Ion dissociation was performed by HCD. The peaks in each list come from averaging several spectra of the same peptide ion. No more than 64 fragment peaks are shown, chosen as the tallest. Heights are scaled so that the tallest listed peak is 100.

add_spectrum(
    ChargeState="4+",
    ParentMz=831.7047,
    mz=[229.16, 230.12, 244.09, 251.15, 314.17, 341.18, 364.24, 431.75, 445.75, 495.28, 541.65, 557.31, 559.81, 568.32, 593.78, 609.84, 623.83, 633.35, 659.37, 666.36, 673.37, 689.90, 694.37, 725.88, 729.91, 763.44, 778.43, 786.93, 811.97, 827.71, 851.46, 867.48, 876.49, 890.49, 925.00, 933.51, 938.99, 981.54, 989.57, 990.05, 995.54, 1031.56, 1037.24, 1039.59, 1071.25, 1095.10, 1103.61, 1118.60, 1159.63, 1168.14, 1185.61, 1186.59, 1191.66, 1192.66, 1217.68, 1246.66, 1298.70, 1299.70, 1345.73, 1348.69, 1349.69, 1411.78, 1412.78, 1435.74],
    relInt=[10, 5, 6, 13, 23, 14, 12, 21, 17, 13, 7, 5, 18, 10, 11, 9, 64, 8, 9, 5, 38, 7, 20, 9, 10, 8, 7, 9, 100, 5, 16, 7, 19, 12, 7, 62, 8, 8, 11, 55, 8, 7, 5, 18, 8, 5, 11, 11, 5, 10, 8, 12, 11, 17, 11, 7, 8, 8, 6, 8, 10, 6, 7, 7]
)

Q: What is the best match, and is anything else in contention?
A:
- ITEGRHPVVEQVLNEPFIANPLNLSPQRR	high, 99%

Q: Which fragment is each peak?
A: 244.09 [internal NE]; 445.75 [b8++]; 495.28 [b9++]; 541.65 [y14+++]; 557.31 [b5]; 559.81 [b10++]; 623.83 [b11++]; 673.37 [b12++]; 689.90 [y12++]; 694.37 [b6]; 729.91 [b13++]; 763.44 [y13++]; 778.43 [b14-NH3++]; 786.93 [b14++]; 811.97 [y14++]; 851.46 [b15++]; 867.48 [y15-H2O++]; 876.49 [y15++]; 890.49 [b8]; 925.00 [y16-NH3++]; 933.51 [y16++]; 981.54 [y17-NH3++]; 989.57 [b9]; 990.05 [y17++]; 1037.24 [y27+++]; 1039.59 [y18++]; 1095.10 [y19-NH3++]; 1103.61 [y19++]; 1118.60 [b10]; 1159.63 [y20-NH3++]; 1168.14 [y20++]; 1217.68 [y21++]; 1246.66 [b11]; 1345.73 [b12]

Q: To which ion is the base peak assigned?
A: The ion at m/z 811.97 is y14++, corresponding to the last 14 residues (PFIANPLNLSPQRR), charge 2+.

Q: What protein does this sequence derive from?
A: DNA mismatch repair protein MutS (mutS, P23909), residues 580 to 608.

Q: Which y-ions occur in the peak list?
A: y12, y13, y14, y15, y16, y17, y18, y19, y20, y21 and y27.